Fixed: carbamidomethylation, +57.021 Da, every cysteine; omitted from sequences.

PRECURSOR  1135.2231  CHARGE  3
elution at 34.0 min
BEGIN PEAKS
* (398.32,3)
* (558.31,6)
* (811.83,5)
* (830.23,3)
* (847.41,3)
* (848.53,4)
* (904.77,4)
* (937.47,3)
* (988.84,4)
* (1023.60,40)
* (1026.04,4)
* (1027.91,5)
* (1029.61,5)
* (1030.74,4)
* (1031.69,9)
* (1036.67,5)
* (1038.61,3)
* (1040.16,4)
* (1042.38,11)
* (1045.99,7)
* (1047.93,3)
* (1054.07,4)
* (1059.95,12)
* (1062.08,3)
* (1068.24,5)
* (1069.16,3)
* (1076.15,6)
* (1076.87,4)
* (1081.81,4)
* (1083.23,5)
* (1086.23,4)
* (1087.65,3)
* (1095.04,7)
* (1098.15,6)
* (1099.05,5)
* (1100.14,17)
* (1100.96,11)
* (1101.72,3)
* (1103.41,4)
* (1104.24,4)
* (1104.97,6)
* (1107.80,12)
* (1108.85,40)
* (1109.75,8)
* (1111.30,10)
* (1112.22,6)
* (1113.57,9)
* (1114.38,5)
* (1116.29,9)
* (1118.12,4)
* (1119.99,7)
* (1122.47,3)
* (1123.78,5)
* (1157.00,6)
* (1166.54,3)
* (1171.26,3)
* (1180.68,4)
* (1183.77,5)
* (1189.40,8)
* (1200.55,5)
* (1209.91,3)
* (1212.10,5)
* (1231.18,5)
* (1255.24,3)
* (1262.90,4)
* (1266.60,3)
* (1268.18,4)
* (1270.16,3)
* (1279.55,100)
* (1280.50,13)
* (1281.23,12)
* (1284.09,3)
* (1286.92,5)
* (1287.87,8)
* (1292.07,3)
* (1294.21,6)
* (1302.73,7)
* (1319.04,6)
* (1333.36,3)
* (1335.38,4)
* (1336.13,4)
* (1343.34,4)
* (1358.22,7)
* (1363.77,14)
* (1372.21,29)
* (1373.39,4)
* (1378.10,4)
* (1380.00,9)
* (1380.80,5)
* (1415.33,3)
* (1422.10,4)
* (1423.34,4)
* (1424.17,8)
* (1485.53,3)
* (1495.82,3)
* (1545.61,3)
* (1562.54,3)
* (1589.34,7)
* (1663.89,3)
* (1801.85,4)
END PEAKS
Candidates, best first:
1) NLSTM(+15.99)VGQPMNPGPADVLLHDGDEVEISPNIK: 90%
Mods: oxidation on M5; Explained intensity: 22%; Cleavages seen: 5 of 31; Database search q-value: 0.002; Protein: MBL fold metallo-hydrolase (B2M23_08830, A0AAC9QXJ6); Protein positions: 92-123; Organism: Eubacterium limosum; Observed mass: 3402.647 Da; Order not fixed by the main ion series: N1-Q8, P9-N11, P12-D21, G22-V25, E26-I27, S28-K32
Peaks accounted for: {"558.31": "y5", "1200.55": "y11", "1107.80": "y21 2+", "1279.55": "y24 2+ +PMN", "847.41": "b8", "1189.40": "b11 +PMN", "1302.73": "b25 2+", "1424.17": "b27 2+ +EI", "1059.95": "y20 2+ or y30 3+"}

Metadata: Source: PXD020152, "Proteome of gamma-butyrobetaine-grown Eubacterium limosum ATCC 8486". Sample source (organism): Eubacterium limosum. Protease: trypsin. The instrument in this experiment was Orbitrap Fusion. Fragment masses are of low resolution, good to about 0.5 m/z.